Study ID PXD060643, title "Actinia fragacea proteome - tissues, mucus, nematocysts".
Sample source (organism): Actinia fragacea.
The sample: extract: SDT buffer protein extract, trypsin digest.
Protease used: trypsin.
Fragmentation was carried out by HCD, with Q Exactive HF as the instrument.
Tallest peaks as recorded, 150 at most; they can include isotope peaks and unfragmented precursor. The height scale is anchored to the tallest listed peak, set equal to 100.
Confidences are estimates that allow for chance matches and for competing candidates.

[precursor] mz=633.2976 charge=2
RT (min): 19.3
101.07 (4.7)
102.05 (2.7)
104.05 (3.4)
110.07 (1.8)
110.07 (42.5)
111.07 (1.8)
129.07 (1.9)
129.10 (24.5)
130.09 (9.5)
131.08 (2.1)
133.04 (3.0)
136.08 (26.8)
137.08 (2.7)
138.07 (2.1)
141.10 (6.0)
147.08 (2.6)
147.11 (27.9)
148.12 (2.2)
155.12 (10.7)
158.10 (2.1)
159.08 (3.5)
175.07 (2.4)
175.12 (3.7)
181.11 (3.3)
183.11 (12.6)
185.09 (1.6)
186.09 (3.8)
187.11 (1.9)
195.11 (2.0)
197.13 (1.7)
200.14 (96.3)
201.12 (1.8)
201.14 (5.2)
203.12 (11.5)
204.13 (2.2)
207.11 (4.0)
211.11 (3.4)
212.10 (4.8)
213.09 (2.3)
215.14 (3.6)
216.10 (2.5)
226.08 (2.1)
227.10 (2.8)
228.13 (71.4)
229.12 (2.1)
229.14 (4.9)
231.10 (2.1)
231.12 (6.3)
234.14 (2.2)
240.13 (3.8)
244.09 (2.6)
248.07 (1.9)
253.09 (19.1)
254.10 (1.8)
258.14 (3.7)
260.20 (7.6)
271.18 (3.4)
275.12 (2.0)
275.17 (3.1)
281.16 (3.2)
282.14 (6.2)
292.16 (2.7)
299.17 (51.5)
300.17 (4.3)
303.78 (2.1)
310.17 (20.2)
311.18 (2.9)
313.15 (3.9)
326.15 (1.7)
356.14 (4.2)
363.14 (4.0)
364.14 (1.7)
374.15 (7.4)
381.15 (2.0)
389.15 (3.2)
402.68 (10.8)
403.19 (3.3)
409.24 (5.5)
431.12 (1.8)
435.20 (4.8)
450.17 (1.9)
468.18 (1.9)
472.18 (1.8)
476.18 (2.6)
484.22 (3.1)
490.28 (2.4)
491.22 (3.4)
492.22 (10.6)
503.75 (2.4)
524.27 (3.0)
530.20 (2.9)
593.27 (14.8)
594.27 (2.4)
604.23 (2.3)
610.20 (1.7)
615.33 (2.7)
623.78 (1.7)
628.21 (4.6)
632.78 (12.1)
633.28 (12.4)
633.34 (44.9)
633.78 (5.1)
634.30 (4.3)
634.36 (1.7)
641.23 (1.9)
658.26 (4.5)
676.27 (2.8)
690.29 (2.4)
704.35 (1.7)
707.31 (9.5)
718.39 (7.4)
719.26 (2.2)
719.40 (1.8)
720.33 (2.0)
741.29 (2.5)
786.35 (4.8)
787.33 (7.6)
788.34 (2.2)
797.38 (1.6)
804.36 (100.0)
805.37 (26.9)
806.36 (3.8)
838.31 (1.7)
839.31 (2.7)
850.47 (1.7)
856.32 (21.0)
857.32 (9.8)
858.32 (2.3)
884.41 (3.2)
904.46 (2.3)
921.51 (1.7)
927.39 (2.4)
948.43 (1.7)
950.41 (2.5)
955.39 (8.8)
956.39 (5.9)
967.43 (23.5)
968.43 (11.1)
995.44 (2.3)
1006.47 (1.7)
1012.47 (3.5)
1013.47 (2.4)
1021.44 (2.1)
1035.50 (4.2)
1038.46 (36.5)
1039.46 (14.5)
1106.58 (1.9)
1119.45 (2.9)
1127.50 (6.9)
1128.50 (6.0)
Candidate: NIAYPNTGC[+57.0215]QK
Confidence in the match: 0.99
Elemental formula: C53H84N16O18S
Precursor error: -5.0 ppm
Intensity explained: 58%
Backbone bonds with an ion: 9 of 10
Source protein: 40S ribosomal protein S6 (LOC116294612, A0A6P8HP05)
Measured neutral mass: 1264.581 Da
Peptide ends: one end was not made by the enzyme
Residues the ladder does not order: N1-I2
Fragment matches: 101.07 imm(Q); 129.10 y1-H2O; 130.09 y1-NH3; 131.08 int(TG-CO); 133.04 imm(C(cam)); 136.08 imm(Y); 137.08 imm(Y) 13C; 147.11 y1; 148.12 y1 13C; 159.08 int(TG); 200.14 a2; 201.14 a2 13C; 211.11 b2-NH3; 212.10 int(PN); 216.10 int(NT); 228.13 b2; 229.14 b2 13C; 258.14 y2-NH3; 271.18 a3; 275.17 y2; 281.16 b3-H2O; 282.14 b3-NH3; 299.17 b3; 300.17 b3 13C; 313.15 int(PNT); 402.68 y7^2; 403.19 y7^2 13C; 435.20 y3; 484.22 y8^2; 492.22 y4; 530.20 int(PNTGC[+57.0215]); 593.27 y5; 594.27 y5 13C; 658.26 int(PNTGC[+57.0215]Q); 690.29 y6-NH3; 707.31 y6; 786.35 y7-H2O; 787.33 y7-NH3; 788.34 y7-NH3 13C; 804.36 y7; 805.37 y7 13C; 806.36 y7 13C2; 950.41 y8-NH3; 967.43 y8; 968.43 y8 13C; 1021.44 y9-NH3; 1038.46 y9; 1039.46 y9 13C